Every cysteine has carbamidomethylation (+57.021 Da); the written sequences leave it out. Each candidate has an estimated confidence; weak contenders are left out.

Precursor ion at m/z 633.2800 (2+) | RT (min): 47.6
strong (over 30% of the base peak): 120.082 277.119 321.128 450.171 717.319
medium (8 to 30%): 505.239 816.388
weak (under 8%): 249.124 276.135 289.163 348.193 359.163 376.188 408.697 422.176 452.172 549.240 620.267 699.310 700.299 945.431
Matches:
1) [Carbamyl]-MFQVPDSEGGR - 90%
PTMs: carbamylation on the N-terminus; Theoretical neutral mass: 1264.5506 Da; Share of listed intensity explained: 53%; Cleavages seen: 5 of 10; Protein's organism: Homo sapiens; Residues whose order the peaks leave open: M1-Q3, S7-E8, G9-R11
Peaks accounted for: 289.16 y3; 505.24 y5; 620.27 y6; 717.32 y7; 359.16 y7++; 816.39 y8; 408.70 y8++; 699.31 y7-H2O; 700.30 y7-NH3; 276.14 int(FQ); 120.08 immonium F

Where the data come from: Taxonomy: Homo sapiens. Proteins were subjected to digestion with trypsin. The fragments were produced by HCD.